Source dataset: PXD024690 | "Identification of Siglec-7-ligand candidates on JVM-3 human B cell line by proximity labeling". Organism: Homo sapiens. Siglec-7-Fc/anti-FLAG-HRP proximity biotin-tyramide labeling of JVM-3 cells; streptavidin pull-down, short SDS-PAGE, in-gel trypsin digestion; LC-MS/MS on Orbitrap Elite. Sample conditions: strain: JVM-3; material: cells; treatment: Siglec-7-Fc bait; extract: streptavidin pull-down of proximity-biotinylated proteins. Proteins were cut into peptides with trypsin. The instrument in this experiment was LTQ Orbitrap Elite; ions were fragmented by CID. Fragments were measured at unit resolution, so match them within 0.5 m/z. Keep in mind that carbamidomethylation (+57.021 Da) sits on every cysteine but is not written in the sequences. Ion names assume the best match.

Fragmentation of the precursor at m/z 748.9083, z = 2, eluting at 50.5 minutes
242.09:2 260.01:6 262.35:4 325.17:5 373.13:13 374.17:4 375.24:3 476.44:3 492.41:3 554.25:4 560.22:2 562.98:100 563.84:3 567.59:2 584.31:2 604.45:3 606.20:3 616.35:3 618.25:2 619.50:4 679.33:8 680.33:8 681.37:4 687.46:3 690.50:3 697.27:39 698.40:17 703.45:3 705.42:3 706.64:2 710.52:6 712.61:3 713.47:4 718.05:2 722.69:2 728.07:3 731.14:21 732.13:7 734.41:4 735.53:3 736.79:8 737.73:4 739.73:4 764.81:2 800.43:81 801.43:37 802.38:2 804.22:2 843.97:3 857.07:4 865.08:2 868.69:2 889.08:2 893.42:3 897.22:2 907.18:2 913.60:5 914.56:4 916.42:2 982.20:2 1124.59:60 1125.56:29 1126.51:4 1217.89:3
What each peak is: 375.24 (y3 +ISR) | 703.45 (y6 +VQT) | 800.43 (y7 +P) | 913.60 (y8 +I) | 1124.59 (y10 +PN) | 562.98 (y10 2+) | 619.50 (y11 2+ +L) | 705.42 (y13 2+ +S(+27.99)G) | 260.01 (b3 +SS(+27.99)G) | 373.13 (b4 +L) | 584.31 (b6 +PN) | 697.27 (b7 +I) | 893.42 (b9 +PV) | 242.09 (b3-H2O) | 679.33 (b7-H2O) | 680.33 (b7-NH3) | 374.17 (b4 13C) | 681.37 (b7-NH3 13C) | 698.40 (b7 13C) | 801.43 (y7 13C) | 1125.56 (y10 13C)
Possible identities: {"SS(+27.99)GLPNIPVQTISR": "45%", "(+27.99)-SSGLPNIPVQTISR": "30%", "S(+27.99)SGLPNIPVQTISR": "10%"}
Localization is not certain.
Protein: Transferrin receptor protein 1 (TFRC, P02786)
Location: 326-339
Taxon: Homo sapiens
Observed mass: 1495.802 Da